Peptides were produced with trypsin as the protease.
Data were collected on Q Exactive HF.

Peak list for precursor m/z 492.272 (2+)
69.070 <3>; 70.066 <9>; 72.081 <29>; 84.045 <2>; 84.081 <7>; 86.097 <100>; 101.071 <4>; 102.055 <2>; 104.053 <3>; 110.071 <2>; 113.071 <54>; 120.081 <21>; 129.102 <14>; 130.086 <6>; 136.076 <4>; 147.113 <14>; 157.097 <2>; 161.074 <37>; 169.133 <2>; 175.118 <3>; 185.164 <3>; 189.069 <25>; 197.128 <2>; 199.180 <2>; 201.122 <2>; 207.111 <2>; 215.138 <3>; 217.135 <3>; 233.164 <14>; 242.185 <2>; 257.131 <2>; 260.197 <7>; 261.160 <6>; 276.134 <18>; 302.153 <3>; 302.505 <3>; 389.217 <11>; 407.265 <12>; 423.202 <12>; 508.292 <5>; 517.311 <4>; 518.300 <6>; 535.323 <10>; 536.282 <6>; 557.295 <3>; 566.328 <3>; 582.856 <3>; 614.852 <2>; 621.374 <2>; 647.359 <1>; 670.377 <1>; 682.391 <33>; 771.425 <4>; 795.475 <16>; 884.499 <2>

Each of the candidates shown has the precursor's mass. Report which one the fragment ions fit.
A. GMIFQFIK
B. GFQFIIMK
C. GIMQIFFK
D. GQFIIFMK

Answer: A (GMIFQFIK). How many b and y ions match? 8 for A, 1 for B, 3 for C and 1 for D.

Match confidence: 99%
Fragment ions: y1 147.113, y2 260.197, y3 407.265, y4 535.323, y5 682.391, y6 795.475, b2 189.069, b3 302.153, y1-H2O 129.102, y1-NH3 130.086, y2-H2O 242.185, y4-H2O 517.311, y4-NH3 518.300, a2 161.074, internal IF-CO 233.164, internal IF 261.160, internal FQ 276.134, internal IFQ 389.217, internal FQF 423.202, imm Q-NH3 84.045, imm K-NH3 84.081, imm L/I 86.097, imm Q 101.071, imm M 104.053, imm F 120.081